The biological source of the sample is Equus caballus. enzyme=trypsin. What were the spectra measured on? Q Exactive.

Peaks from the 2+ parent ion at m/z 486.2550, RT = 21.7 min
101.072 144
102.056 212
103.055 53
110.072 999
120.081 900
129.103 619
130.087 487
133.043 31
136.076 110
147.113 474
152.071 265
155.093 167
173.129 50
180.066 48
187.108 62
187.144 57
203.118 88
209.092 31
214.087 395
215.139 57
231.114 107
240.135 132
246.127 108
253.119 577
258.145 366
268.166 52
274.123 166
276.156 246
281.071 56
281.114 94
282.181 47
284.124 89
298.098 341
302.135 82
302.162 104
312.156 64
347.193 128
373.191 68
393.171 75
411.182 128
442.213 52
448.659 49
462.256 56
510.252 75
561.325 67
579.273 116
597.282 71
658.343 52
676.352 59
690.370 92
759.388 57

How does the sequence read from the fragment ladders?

The neutral mass of the precursor (m/z 486.2550, 2+) is 970.495 Da.

The y series is read from the C-terminus and starts from water plus a proton (19.018):
y1 147.113: +128.095 = K
y2 276.156: +129.043 = E
y4 462.256: +186.100 = maybe S + V; order not shown
y5 561.325: +99.069 = V
Step from the last y ion to MH+: 410.18 = a gap that this step does not resolve

Reading the b ions from the N-terminus, with a proton (1.007) as the start:
b2 298.098: +297.091 = maybe C(+57.02) + H; order not shown
b3 411.182: +113.084 = L/I
b4 510.252: +99.070 = V
b5 597.282: +87.030 = S
From the last b ion up to MH+ less water: 356.21 = a gap that this step does not resolve

Across the two ladders, b 597.282 to the complement of y 276.156: 99.07 = V

Together the steps give [297.091]LVSVEK, with each open stretch written as its mass. Leu and Ile weigh the same, so both are written L.

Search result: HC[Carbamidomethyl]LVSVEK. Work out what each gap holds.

Gap 297.091 -> HC[Carbamidomethyl] (297.090)
Its calculated mass is 970.491 Da, and the precursor gives 970.495.

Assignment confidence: secure
Labelled peaks: imm(E) 102.06 | imm(H) 110.07 | y1-H2O 129.10 | y1-NH3 130.09 | imm(C(cam)) 133.04 | y1 147.11 | y2-H2O 258.15 | y2 276.16 | b2 298.10 | int. C[Carbamidomethyl]LV 373.19 | b3-H2O 393.17 | b3 411.18 | y4 462.26 | b4 510.25 | y5 561.33 | b5-H2O 579.27 | b5 597.28